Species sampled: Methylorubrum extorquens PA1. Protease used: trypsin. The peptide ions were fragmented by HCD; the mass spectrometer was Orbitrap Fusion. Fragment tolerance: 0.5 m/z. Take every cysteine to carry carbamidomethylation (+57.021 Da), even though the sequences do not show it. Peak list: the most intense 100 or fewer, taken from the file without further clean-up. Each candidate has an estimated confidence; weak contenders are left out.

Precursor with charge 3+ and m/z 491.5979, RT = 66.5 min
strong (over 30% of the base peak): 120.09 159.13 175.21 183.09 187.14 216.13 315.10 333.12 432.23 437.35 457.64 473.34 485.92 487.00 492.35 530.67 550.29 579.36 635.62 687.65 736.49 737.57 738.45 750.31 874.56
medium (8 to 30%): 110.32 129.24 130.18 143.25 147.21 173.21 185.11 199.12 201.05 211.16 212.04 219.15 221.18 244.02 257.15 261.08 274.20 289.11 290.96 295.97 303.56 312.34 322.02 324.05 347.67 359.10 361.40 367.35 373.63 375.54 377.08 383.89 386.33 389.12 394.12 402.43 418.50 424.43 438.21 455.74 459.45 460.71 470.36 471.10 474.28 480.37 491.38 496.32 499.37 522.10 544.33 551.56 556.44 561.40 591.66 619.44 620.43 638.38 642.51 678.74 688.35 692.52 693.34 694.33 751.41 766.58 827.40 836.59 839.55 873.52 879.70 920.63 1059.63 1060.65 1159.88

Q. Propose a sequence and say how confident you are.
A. VSQVWHWIYVR (99%)

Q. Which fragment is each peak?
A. 159.13 imm(W) | 175.21 y1 | 187.14 b2 | 274.20 y2 | 315.10 b3 | 386.33 a4 | 437.35 y3 | 438.21 y3+i | 485.92 precursor-18(3+) | 530.67 y7(2+) | 550.29 y4 | 687.65 y10(2+) | 736.49 y5 | 737.57 y5+i | 873.52 y6 | 1059.63 y7

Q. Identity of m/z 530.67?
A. m/z 530.67 is labelled y7(2+), which refers to the last 7 residues (WHWIYVR), charge 2+.

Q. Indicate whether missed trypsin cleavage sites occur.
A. None were missed.

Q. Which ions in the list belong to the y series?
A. y1, y2, y3, y4, y5, y6, y7 and y10.

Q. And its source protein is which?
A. Dual-specificity RNA methyltransferase RlmN (rlmN, A9W383), residues 64 to 74.